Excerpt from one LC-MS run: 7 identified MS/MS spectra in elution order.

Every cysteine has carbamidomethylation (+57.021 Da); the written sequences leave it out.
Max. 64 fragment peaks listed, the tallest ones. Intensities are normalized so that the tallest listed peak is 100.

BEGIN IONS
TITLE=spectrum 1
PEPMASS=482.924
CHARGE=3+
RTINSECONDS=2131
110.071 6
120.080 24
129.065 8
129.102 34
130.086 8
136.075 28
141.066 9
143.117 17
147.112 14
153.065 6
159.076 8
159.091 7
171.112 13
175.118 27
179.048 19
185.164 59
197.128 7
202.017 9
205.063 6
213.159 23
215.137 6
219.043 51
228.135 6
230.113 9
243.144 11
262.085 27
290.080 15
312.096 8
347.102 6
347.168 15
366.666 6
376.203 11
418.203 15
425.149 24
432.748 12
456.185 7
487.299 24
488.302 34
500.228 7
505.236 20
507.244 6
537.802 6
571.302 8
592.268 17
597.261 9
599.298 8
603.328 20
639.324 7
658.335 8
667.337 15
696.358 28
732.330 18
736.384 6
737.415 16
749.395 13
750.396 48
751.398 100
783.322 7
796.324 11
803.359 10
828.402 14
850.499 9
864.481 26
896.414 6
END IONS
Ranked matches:
  IGSDSHIGEIYKK	probable
Share of listed intensity explained: 18%
Peak identities:
110.07 imm. H
129.10 y1-18
130.09 y1-17
136.08 imm. Y
143.12 a2
147.11 y1
171.11 b2
537.80 y9^2
597.26 b6
658.34 y12-18^2
667.34 y12^2
737.42 y6
850.50 y7
896.41 b9

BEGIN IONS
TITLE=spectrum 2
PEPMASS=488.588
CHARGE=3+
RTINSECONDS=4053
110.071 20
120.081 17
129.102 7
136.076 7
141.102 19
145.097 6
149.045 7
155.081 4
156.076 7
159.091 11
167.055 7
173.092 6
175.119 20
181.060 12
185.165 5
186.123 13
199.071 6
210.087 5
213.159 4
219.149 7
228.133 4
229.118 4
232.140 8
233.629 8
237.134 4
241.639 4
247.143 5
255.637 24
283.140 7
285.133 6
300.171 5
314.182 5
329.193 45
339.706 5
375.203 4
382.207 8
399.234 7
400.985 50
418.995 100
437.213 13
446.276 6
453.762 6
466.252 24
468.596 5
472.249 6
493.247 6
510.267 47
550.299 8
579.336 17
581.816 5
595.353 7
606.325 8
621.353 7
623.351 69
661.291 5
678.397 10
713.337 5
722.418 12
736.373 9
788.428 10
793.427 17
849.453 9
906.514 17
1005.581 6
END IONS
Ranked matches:
  ATEAEILDKFGNR	probable
Share of listed intensity explained: 11%
Peak identities:
120.08 imm. F
145.10 a2
155.08 b2-18
173.09 b2
175.12 y1
493.25 y4
581.82 y10^2
621.35 y5
736.37 y6
849.45 y7

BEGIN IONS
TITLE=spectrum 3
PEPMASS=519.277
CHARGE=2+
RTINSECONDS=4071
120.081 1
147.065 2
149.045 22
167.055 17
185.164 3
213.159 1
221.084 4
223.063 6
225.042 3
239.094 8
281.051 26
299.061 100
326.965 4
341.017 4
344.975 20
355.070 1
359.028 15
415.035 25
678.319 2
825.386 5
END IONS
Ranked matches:
  VLFCEITR	probable
Share of listed intensity explained: 5%
Peak identities:
120.08 imm. F
185.16 a2
213.16 b2
678.32 y5
825.39 y6

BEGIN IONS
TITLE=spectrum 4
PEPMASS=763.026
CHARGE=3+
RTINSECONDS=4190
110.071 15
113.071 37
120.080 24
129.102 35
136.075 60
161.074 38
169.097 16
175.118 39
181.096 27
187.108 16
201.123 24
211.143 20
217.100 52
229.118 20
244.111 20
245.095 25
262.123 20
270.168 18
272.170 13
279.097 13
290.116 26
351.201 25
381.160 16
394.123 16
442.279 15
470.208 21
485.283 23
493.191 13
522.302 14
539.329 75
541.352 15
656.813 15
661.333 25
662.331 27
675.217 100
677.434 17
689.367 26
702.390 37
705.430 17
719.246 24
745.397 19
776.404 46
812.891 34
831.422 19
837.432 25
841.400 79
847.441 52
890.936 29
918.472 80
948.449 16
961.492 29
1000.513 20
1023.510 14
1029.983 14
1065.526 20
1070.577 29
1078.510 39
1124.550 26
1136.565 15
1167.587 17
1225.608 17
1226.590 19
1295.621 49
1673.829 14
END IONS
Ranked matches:
  LDYDVGPSQYGESYGDRIPR	probable
Share of listed intensity explained: 24%
Peak identities:
136.08 imm. Y
175.12 y1
201.12 a2
229.12 b2
272.17 y2
394.12 internal-DYD
493.19 internal-DYDV
541.35 y4
656.81 y11^2
812.89 y14^2
841.40 y15^2
890.94 y16^2
948.45 y17^2
1029.98 y18^2
1295.62 y11-17

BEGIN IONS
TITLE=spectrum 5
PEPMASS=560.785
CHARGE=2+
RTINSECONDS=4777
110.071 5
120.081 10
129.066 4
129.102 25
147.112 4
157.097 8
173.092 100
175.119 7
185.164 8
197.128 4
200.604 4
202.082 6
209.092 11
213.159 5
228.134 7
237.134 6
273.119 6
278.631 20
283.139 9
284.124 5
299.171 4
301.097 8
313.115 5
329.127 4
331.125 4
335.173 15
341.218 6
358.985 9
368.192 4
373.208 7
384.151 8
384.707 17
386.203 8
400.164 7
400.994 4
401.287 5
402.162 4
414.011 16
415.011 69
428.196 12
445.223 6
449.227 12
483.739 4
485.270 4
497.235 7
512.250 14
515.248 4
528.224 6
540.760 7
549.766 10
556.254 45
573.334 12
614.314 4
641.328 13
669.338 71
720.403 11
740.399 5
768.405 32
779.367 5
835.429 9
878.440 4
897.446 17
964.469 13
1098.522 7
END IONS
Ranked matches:
  GVEDFGDIIR	probable
Share of listed intensity explained: 13%
Peak identities:
120.08 imm. F
129.10 a2
157.10 b2
175.12 y1
401.29 y3
573.33 y5
720.40 y6
835.43 y7
964.47 y8

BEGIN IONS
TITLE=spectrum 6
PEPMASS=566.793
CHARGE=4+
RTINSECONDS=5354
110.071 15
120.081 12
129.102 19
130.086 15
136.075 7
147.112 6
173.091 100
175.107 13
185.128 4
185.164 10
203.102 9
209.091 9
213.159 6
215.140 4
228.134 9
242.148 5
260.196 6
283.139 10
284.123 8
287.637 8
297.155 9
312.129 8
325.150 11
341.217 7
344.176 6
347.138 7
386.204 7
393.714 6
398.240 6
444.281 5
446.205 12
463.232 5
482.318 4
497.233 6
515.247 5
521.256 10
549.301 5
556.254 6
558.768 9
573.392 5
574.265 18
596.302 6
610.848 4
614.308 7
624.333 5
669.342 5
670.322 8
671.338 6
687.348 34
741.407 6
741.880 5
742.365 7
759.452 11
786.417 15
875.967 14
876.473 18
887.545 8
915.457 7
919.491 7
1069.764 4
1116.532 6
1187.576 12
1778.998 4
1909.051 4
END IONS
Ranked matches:
  TTSSHPTYEEMIKDAIVTLK	probable
Share of listed intensity explained: 24%
Peak identities:
110.07 imm. H
129.10 y1-18
130.09 y1-17
136.08 imm. Y
147.11 y1
175.11 a2
203.10 b2
260.20 y2
444.28 y8^2
573.39 y5
759.45 y7
875.97 y15^2
876.47 y15^2 iso1
887.55 y8

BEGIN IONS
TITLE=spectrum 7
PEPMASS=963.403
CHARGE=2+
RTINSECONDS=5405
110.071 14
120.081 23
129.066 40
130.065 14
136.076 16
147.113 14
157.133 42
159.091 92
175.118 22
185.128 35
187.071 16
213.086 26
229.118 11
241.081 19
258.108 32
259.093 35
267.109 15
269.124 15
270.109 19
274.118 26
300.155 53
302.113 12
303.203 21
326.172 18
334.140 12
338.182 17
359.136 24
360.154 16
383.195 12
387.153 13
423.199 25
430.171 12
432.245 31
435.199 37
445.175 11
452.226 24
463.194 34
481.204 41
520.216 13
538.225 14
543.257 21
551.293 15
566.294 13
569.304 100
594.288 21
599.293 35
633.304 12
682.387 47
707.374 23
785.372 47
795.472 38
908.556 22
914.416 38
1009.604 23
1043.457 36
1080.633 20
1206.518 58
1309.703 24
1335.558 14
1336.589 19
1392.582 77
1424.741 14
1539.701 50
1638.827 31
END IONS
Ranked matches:
  GAEEFGEYEEWFNYR	confident
Share of listed intensity explained: 38%
Peak identities:
120.08 imm. F
129.07 b2
136.08 imm. Y
159.09 imm. W
175.12 y1
258.11 b3
334.14 internal-EFG
338.18 y2
387.15 b4
435.20 y3-17
445.18 internal-EEW
452.23 y3
463.19 internal-EWF
599.29 y4
785.37 y5
914.42 y6
1043.46 y7
1206.52 y8
1335.56 y9
1392.58 y10
Likely co-fragmented peptide: ALDWGPGGGPDLIVDDGGDATLLIHEGVK (3+), giving y1 147.11, b2 185.13, b3 300.16, y3 303.20, y4 432.25, b5 543.26, y5 569.30, y6 682.39, y7 795.47, y8 908.56, y9 1009.60, y10 1080.63, y13 1309.70, y14 1424.74, y16 1638.83

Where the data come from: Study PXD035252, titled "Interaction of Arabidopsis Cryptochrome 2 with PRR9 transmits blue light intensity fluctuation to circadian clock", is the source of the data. The sample is from Arabidopsis thaliana. Experimental condition: genotype: PRR9:PRR9-GFP transgenic; material: seedlings; treatment: blue light 40 µmol m-2 s-1; time: 5 h blue light from ZT0 (ZT5); medium: MS medium with 3% sucrose; extract: GFP-Trap immunoprecipitation of PRR9-GFP, on-bead trypsin digest. The peptides come from proteins digested with trypsin. Instrument: Orbitrap Fusion Lumos; fragmentation: HCD.